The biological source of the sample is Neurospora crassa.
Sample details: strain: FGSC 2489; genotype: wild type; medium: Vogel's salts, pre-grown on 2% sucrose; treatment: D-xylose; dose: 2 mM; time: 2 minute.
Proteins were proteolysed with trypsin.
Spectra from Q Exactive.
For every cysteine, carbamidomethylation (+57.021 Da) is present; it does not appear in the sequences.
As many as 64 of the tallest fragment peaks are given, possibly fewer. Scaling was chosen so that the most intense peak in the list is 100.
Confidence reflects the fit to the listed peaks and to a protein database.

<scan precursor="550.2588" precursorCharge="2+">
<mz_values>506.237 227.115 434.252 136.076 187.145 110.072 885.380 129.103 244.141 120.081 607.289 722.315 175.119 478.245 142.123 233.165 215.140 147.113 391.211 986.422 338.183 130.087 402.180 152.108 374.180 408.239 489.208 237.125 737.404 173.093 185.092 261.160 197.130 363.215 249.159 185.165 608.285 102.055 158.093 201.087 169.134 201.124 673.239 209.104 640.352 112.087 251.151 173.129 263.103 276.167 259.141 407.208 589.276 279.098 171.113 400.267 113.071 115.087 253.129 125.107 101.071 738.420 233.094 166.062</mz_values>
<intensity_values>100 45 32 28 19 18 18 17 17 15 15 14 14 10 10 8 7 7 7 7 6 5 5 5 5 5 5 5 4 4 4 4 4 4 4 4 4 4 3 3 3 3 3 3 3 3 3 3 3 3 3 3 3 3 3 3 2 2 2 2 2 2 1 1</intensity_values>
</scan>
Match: LTYDEAMTR
Confidence: 99%
Mods: none
Chemical formula: C46H74N12O17S
Intensity explained: 28%
Bonds covered: 8 of 8
From protein: Aspartyl-tRNA synthetase (NCU02585, Q7SHN3)
Position in protein: 369-377
Protein's organism: Neurospora crassa
Measured neutral mass: 1098.503 Da
Residues whose order the peaks leave open: none
Fragment annotation: imm(E) = 102.055 | imm(R-NH3) = 112.087 | imm(Y) = 136.076 | y1-NH3 = 158.093 | y1 = 175.119 | a2 = 187.145 | b2-H2O = 197.130 | b2 = 215.140 | y2-NH3 = 259.141 | y2 = 276.167 | y3 = 407.208 | y4 = 478.245 | y5-H2O = 589.276 | y5 = 607.289 | y6 = 722.315 | y7 = 885.380 | y8 = 986.422